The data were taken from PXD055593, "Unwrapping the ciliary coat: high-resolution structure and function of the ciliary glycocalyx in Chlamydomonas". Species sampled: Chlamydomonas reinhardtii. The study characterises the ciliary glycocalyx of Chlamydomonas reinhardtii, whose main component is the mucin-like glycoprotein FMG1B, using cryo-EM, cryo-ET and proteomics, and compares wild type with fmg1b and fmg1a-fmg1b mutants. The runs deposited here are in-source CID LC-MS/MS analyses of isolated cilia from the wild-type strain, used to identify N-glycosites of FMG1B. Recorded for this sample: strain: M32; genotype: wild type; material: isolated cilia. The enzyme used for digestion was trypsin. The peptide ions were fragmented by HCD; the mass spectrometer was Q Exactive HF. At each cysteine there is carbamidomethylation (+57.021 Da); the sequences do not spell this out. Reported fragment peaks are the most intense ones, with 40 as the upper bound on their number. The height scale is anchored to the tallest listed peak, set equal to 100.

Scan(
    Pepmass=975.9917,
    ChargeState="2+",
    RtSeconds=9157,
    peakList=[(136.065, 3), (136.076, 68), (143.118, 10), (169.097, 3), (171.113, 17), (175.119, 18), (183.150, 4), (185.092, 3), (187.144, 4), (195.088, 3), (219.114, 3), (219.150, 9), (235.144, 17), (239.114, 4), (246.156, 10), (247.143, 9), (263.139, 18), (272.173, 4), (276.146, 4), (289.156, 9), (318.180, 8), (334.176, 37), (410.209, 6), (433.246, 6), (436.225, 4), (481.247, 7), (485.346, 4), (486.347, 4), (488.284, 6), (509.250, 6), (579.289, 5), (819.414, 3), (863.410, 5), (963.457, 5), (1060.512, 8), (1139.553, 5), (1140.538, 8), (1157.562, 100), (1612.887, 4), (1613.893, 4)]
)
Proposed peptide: AVYVFVDPPSMQELEAR (prob. 0.99)
Chemical formula: C88H135N21O27S; Precursor error: +6.7 ppm; Share of listed intensity explained: 80%; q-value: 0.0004; From protein: Guanylate kinase 1 (CHLRE_08g377350v5, A0A2K3DHS7); Order not fixed by the main ion series: A1-V2, F5-D7, S10-E13, L14-E15
Annotated peaks: imm Y 136.076; a2 143.118; b2 171.113; y1 175.119; int(PS) 185.092; int(VF-28) 219.150; int(VY-28) 235.144; y2 246.156; int(VF) 247.143; int(VY) 263.139; b3 334.176; int(YVF) 410.209; b4 433.246; y4 488.284; y10(2+) 579.289; y8 963.457; y9 1060.512; y10-18 1139.553; y10-17 1140.538; y10 1157.562